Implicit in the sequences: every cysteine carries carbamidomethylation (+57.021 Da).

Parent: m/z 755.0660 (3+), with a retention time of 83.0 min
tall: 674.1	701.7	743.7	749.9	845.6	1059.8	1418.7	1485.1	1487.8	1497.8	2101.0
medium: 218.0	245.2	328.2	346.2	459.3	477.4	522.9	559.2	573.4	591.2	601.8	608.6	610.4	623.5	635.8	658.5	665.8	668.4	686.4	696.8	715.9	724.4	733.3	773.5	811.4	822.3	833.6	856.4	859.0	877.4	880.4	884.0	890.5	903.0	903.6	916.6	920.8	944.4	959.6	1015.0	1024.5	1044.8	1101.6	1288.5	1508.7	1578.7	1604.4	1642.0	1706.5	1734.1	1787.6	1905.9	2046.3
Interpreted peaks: y2 (218.0), y3 (346.2), y4 (459.3), y8 (845.6), y9 (916.6), y10 (1044.8), y10(2+) (522.9), y11 (1101.6), y15(2+) (715.9), y19 (1905.9), b2 (245.2), b5 (623.5), b7 (833.6), b8 (890.5), b12(2+) (610.4), b14 (1418.7), b17 (1734.1), b18(2+) (903.0), b19(2+) (959.6), b20 (2046.3), y3-H2O (328.2), b4-H2O (477.4), b15-H2O (1487.8), b13(2+) or y20(3+) (674.1), b20-NH3(2+) or b20-H2O(2+) (1015.0)
Peptide candidates:
  IMIHQPIGGSQGQASDIAIQAK 0.99
PTMs: none
Molecular formula: C97H163N29O31S
Intensity explained: 42%
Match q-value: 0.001
Protein match: ATP-dependent Clp protease proteolytic subunit (clpP, A0A975BM90)
Residues: 120-141
Species: Desulfonema magnum
Measured neutral mass: 2262.176 Da
Order taken from the database: I1-M2, H4-Q5, P6-I7, G9-Q11, S15-I17, A21-K22

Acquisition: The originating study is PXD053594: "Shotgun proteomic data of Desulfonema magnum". Sample origin: Desulfonema magnum str. Montpellier. Sample details: material: cells; medium: fumarate; extract: whole-cell lysate, in-solution tryptic digest (shotgun). Protease: trypsin. Analysis was carried out on Bruker Daltonics amaZon series. Fragment tolerance: 0.5 m/z.